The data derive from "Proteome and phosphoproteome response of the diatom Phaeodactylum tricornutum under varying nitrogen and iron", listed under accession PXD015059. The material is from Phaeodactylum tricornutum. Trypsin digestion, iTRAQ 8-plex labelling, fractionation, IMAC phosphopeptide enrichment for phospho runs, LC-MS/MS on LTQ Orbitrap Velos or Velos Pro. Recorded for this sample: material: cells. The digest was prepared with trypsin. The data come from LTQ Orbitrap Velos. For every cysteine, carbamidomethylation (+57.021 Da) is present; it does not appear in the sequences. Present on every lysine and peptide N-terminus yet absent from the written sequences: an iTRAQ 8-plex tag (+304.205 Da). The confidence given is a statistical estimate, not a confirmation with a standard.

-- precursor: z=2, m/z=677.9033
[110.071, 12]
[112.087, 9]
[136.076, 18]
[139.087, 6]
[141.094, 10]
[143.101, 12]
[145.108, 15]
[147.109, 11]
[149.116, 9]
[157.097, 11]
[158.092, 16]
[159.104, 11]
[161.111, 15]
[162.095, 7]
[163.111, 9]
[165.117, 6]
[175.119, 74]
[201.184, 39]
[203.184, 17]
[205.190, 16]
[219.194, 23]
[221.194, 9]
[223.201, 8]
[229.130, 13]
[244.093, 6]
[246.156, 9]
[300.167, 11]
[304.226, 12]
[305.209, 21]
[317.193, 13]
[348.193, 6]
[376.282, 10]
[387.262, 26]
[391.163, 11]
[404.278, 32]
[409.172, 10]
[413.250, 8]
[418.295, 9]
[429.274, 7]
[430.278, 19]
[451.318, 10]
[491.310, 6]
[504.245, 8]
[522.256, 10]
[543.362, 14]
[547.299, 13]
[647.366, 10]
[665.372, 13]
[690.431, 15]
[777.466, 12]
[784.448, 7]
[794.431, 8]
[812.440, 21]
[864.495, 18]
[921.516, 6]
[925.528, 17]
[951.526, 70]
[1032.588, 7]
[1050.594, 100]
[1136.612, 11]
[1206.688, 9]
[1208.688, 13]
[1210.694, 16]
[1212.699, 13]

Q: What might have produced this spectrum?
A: VSSSFLLAAR
ID confidence: 0.99

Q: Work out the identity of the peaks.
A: {"immonium R-NH3": 112.087, "y1-NH3": 158.092, "y1": 175.119, "y2-NH3": 229.130, "y2": 246.156, "y3-NH3": 300.167, "y3": 317.193, "int(SFL)": 348.193, "a1": 376.282, "b1": 404.278, "int(SSSF)": 409.172, "y4-NH3": 413.250, "y4": 430.278, "b2": 491.310, "y5": 543.362, "b4-H2O": 647.366, "b4": 665.372, "y6": 690.431, "y7": 777.466, "a5": 784.448, "b5-H2O": 794.431, "b5": 812.440, "y8": 864.495, "b6": 925.528, "y9": 951.526}

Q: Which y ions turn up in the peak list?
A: y1, y2, y3, y4, y5, y6, y7, y8 and y9.

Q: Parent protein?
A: Alpha-mannosidase (PHATR_52108, B5Y3K7), residues 354 to 363.